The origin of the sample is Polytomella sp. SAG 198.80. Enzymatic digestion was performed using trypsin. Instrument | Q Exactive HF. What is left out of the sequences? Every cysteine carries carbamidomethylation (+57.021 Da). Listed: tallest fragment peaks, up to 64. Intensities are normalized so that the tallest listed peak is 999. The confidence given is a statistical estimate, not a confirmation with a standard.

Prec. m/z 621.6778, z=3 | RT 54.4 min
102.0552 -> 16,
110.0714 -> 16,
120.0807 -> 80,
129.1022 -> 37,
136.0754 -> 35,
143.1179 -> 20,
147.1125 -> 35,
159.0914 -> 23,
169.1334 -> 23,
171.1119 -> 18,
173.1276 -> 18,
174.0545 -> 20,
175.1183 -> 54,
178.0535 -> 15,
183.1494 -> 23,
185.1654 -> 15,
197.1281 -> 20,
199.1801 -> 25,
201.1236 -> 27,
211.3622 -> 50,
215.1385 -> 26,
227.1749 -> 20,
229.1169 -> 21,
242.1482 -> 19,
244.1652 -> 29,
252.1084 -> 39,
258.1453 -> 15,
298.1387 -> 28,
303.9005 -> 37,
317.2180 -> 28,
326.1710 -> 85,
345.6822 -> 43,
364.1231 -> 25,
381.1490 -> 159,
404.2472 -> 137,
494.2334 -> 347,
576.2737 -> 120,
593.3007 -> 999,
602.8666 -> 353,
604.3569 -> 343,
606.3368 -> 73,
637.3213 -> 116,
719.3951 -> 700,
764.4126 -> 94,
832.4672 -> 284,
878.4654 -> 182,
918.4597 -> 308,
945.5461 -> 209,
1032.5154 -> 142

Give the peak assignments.
147.1125 [y1]; 317.2180 [y3]; 404.2472 [y4]; 604.3569 [y6]; 719.3951 [y7]; 832.4672 [y8]; 945.5461 [y9]; 252.1084 [b2]; 381.1490 [b3]; 494.2334 [b4]; 593.3007 [b5]; 345.6822 [b6 2+]; 918.4597 [b8]; 129.1022 [y1-H2O]; 364.1231 [b3-NH3]; 576.2737 [b5-NH3]; 143.1179 [internal-GL-CO]; 169.1334 [internal-VP-CO]; 171.1119 [internal-GL]; 173.1276 [internal-SI-CO]; 197.1281 [internal-VP]; 199.1801 [internal-LI-CO]; 201.1236 [internal-SI]; 227.1749 [internal-LI]; 229.1169 [internal-VE]; 258.1453 [internal-ISG]; 326.1710 [internal-PVE]; 102.0552 [immonium E]; 110.0714 [immonium H]

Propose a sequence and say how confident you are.
NHEIVPVELIDSISGLK
Estimated confidence: 0.99